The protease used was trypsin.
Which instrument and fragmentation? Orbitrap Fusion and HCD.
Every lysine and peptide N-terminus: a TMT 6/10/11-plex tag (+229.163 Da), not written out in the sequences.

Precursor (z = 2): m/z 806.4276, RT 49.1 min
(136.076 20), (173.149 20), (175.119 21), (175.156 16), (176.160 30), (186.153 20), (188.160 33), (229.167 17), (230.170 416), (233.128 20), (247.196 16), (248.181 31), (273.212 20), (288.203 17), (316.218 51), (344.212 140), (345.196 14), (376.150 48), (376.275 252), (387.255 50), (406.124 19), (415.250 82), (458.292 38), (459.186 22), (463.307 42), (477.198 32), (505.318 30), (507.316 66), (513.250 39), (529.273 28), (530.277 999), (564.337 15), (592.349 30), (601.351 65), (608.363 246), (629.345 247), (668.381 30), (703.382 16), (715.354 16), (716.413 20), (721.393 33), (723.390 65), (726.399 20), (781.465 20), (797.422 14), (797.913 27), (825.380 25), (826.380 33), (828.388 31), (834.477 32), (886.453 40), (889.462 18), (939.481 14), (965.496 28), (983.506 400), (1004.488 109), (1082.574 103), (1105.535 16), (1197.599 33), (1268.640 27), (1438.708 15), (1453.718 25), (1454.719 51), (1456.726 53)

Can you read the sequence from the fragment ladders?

For the precursor at m/z 806.4276 in charge state 2+, the neutral mass is 1610.841 Da.

In the y series, reading runs from the C-terminus and begins at water plus a proton (19.018):
y1 376.275: +357.257 = K(+229.16)
y2 507.316: +131.041 = M
y3 608.363: +101.047 = T
y4 723.390: +115.027 = D
y5 886.453: +163.063 = Y
y6 983.506: +97.053 = P
y7 1082.574: +99.068 = V
y8 1197.599: +115.025 = D
y9 1268.640: +71.041 = A
Last y -> MH+ (whole peptide): 343.21 = N with the terminal +229.16

b ions, from the N-terminus, starting at a proton (1.007):
b1 344.212: +343.205 = N with the terminal +229.16
b2 415.250: +71.038 = A
b3 530.277: +115.027 = D
b4 629.345: +99.068 = V
b5 726.399: +97.054 = P
b6 889.462: +163.063 = Y
b7 1004.488: +115.026 = D
b8 1105.535: +101.047 = T
MH+ minus water minus the last b ion: 488.30 = a gap, perhaps K(+229.16) + M

The assignment is NADVPYDTMK, and calculation gives its mass as 1610.838 Da.

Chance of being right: 0.99
Annotation: {"136.076": "imm. Y", "230.170": "tag ion", "316.218": "a1", "344.212": "b1", "376.150": "internal PYD", "376.275": "y1", "387.255": "a2", "415.250": "b2", "477.198": "internal PYDT", "507.316": "y2", "513.250": "b3-NH3", "530.277": "b3", "601.351": "a4", "608.363": "y3", "629.345": "b4", "723.390": "y4", "726.399": "b5", "797.422": "precursor-H2O++", "797.913": "precursor-NH3++", "886.453": "y5", "889.462": "b6", "965.496": "y6-H2O", "983.506": "y6", "1004.488": "b7", "1082.574": "y7", "1105.535": "b8", "1197.599": "y8", "1268.640": "y9"}